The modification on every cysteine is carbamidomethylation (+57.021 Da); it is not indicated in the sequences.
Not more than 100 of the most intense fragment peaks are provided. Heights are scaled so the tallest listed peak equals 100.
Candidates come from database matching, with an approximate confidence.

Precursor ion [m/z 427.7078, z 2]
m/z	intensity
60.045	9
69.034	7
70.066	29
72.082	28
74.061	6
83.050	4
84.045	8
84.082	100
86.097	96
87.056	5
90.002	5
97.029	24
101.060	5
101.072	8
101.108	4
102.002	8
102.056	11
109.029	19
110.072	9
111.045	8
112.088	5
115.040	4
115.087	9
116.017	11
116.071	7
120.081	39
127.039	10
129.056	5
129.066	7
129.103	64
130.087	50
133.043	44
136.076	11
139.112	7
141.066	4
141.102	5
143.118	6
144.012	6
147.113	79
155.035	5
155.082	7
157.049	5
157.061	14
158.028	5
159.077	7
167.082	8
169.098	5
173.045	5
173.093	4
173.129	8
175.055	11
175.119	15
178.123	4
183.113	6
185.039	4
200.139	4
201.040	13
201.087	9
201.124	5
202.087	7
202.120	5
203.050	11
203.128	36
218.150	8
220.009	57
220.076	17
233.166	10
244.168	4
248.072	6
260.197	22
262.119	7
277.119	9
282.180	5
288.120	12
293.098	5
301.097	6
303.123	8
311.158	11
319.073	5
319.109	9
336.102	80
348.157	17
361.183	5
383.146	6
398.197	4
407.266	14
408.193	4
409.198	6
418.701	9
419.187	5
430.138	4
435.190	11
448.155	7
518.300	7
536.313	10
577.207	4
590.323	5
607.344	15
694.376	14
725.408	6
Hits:
#1 CSAEFIK (firm)
Modifications: only the fixed ones
Theoretical neutral mass: 853.4004 Da
Error: +0.8 ppm
Explained intensity: 50%
Backbone bonds with an ion: 6 of 6
Taxon: Plasmodium falciparum
Ions assigned: 84.082 [immonium K-NH3] | 86.097 [immonium L/I] | 147.113 [y1+] | 129.103 [y1-H2O+] | 130.087 [y1-NH3+] | 133.043 [a1+] | 120.081 [immonium F] | 260.197 [y2+] | 348.157 [internal AEF] | 220.076 [a2+] | 607.344 [y5+] | 694.376 [y6+] | 407.266 [y3+] | 288.120 [internal SAE] | 102.056 [immonium E] | 435.190 [internal SAEF] | 536.313 [y4+] | 418.701 [p-H2O++] | 319.109 [b3+] | 60.045 [immonium S] | 84.045 [immonium E-H2O] | 448.155 [b4+] | 518.300 [y4-H2O+] | 301.097 [b3-H2O+] | 248.072 [b2+] | 590.323 [y5-NH3+] | 419.187 [p-NH3++] | 577.207 [b5-H2O+] | 430.138 [b4-H2O+] | 101.108 [immonium K]

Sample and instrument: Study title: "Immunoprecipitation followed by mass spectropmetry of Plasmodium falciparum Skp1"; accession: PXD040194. Taxon: Plasmodium falciparum 3D7. Digestion protease: trypsin. Acquired on Q Exactive HF with HCD.